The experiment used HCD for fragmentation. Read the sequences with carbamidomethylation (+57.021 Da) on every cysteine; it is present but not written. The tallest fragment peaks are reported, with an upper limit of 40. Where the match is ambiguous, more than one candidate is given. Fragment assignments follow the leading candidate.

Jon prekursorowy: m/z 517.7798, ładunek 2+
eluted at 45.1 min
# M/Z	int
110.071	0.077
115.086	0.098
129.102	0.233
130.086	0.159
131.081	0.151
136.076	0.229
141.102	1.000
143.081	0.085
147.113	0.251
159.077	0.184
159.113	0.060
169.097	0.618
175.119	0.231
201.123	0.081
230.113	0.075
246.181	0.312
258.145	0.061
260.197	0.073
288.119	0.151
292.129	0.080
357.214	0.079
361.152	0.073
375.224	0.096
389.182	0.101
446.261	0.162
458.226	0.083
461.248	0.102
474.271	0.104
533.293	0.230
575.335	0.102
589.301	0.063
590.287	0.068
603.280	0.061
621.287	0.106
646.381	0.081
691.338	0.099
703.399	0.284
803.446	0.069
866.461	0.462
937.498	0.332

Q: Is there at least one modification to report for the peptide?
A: Negative.

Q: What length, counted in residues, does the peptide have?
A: It has 10 residues.

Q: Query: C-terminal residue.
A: Lysine, i.e. K.

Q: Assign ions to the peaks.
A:
147.113 y1+
246.181 y2+
375.224 y3+
446.261 y4+
533.293 y5+
646.381 y6+
703.399 y7+
866.461 y8+
937.498 y9+
169.097 b2+
389.182 b4+
589.301 b6+
129.102 y1-H2O+
130.086 y1-NH3+
357.214 y3-H2O+
258.145 y5-H2O++
141.102 a2+
131.081 int SA-CO
159.077 int SA
201.123 int LS
288.119 int SAE
292.129 int AYG
136.076 imm. Y

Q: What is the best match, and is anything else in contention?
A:
#1 PAYGLSAEVK, 99%

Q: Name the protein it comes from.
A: Calponin-1 (CNN1, P51911), residues 10 to 19.

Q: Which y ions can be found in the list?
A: y1, y2, y3, y4, y5, y6, y7, y8 and y9.

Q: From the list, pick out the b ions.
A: b2, b4 and b6.

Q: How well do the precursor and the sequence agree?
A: A theoretical m/z of 517.7795 puts the error at +0.6 ppm.